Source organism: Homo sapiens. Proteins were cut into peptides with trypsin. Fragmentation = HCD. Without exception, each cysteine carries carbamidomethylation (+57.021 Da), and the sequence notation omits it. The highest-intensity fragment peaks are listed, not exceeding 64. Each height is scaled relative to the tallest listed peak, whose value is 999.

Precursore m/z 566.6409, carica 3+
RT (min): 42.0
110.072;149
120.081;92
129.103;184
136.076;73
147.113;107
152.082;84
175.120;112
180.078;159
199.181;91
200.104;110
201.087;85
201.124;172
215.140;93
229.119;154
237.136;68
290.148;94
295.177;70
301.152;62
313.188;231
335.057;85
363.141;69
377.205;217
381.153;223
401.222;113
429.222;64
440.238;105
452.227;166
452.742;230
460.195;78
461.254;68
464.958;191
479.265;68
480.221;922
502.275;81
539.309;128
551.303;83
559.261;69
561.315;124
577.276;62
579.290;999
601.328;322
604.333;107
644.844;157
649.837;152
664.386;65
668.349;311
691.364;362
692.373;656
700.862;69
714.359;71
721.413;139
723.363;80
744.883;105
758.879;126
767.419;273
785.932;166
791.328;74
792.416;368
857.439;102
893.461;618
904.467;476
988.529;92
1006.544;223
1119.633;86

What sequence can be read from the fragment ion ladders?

The 3+ precursor at m/z 566.6409 corresponds to a neutral mass of 1696.901 Da.

The y series goes from the C-terminus, and its starting value is water plus a proton (19.018):
y1 147.113: +128.095 = K
y3 377.205: +230.092 = possibly E + T, or M + V (order not shown)
y5 604.333: +227.128 = possibly A + R, or L/I + N, or Q + V (order not shown)
y6 691.364: +87.031 = S
y7 792.416: +101.052 = T
y8 893.461: +101.045 = T
y9 1006.544: +113.083 = L/I
y10 1119.633: +113.089 = L/I
MH+ exceeds the last y ion by 578.28, corresponding to a gap (residues unknown)

We read the b series from the N-terminus, starting from a proton (1.007):
b1 180.078: +179.071 = H with the terminal +42.01
b3 381.153: +201.075 = possibly N + S (order not shown)
b4 480.221: +99.068 = V
b5 579.290: +99.069 = V
b6 692.373: +113.083 = L/I

Together the steps give [+42.0106]-H<gap 201.075>VVLLTTS<gap 227.128><gap 230.092>K, with each open stretch written as its mass. Leu and Ile weigh the same, so both are written L.

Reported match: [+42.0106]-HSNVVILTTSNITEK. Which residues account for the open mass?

201.075 = SN (calculated 201.075)
227.128 = NI (calculated 227.127)
230.092 = TE (calculated 230.090)
The peptide's calculated mass is 1696.900 Da.

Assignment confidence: 99%
Assigned peaks:
  110.072 imm H
  129.103 y1-H2O+
  147.113 y1+
  152.082 a1+
  180.078 b1+
  215.140 int(LT)
  237.136 y4-NH3++
  290.148 b5++
  301.152 int(SNV)
  313.188 int(NVV)
  363.141 b3-H2O+
  377.205 y3+
  381.153 b3+
  452.227 a4+
  480.221 b4+
  579.290 b5+
  604.333 y5+
  691.364 y6+
  692.373 b6+
  792.416 y7+
  893.461 y8+
  988.529 y9-H2O+
  1006.544 y9+
  1119.633 y10+